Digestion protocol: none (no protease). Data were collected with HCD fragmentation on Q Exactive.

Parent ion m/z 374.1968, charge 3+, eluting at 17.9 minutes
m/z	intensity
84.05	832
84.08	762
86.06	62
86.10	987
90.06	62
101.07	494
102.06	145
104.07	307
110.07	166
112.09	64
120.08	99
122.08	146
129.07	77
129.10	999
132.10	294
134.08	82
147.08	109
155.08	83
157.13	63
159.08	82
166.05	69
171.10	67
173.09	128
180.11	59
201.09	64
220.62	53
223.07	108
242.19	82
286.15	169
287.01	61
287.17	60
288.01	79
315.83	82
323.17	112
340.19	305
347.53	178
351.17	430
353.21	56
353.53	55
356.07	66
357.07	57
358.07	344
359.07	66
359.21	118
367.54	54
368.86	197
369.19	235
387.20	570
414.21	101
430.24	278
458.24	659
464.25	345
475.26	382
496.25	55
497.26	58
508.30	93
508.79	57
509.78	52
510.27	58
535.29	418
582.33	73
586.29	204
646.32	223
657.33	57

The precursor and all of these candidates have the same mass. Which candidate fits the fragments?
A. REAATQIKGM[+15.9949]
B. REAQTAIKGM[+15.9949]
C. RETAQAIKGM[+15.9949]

Candidate C, RETAQAIKGM[+15.9949].

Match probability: 99%
Ion assignments: 166.05 -> y(1), 223.07 -> y(2), 351.17 -> y(3), 464.25 -> y(4), 535.29 -> y(5), 286.15 -> b(2), 387.20 -> b(3), 458.24 -> b(4), 586.29 -> b(5), 657.33 -> b(6), 159.08 -> y(2)-CH4SO, 287.17 -> y(3)-CH4SO, 646.32 -> y(6)-NH3, 369.19 -> b(3)-H2O, 220.62 -> b(4)-H2O^2+, 359.21 -> a(3), 430.24 -> a(4), 84.05 -> immonium E-H2O, 84.08 -> immonium K-NH3, 86.10 -> immonium L/I, 101.07 -> immonium Q, 102.06 -> immonium E, 112.09 -> immonium R-NH3